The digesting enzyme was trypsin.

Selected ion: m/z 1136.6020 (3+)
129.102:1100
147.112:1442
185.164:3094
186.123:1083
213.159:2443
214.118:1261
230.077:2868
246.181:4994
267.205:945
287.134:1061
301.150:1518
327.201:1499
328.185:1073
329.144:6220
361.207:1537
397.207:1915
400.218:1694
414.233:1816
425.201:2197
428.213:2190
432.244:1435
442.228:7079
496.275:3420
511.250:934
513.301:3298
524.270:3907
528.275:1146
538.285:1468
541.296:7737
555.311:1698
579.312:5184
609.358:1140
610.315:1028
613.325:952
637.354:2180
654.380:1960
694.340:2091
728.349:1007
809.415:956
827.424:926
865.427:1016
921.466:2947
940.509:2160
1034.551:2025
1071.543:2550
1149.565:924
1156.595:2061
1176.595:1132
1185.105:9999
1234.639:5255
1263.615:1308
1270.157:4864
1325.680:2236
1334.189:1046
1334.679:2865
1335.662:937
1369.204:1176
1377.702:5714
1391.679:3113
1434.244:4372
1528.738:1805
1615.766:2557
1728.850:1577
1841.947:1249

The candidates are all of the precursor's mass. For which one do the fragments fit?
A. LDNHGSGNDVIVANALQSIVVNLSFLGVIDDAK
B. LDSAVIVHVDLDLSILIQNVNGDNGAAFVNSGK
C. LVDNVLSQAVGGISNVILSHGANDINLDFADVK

C

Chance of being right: 0.99
Identified fragments: 147.112 -> y1, 246.181 -> y2, 361.207 -> y3, 432.244 -> y4, 579.312 -> y5, 694.340 -> y6, 921.466 -> y8, 1034.551 -> y9, 1149.565 -> y10, 1263.615 -> y11, 1391.679 -> y13, 1528.738 -> y14, 1615.766 -> y15, 1728.850 -> y16, 1841.947 -> y17, 1071.543 -> y20(2+), 1156.595 -> y22(2+), 1185.105 -> y23(2+), 1234.639 -> y24(2+), 1270.157 -> y25(2+), 1334.189 -> y26(2+), 1377.702 -> y27(2+), 1434.244 -> y28(2+), 213.159 -> b2, 328.185 -> b3, 442.228 -> b4, 541.296 -> b5, 654.380 -> b6, 940.509 -> b9, 129.102 -> y1-H2O, 414.233 -> y4-H2O, 1176.595 -> y23-NH3(2+), 1325.680 -> y26-NH3(2+), 425.201 -> b4-NH3, 524.270 -> b5-NH3, 637.354 -> b6-NH3, 185.164 -> a2, 513.301 -> a5, 186.123 -> int NV-CO, 214.118 -> int NV, 230.077 -> int DN, 287.134 -> int SQA, 301.150 -> int SNV, 327.201 -> int NVL, 329.144 -> int VDN, 400.218 -> int LSQA, 428.213 -> int VDNV, 1334.679 -> y26(2+) iso1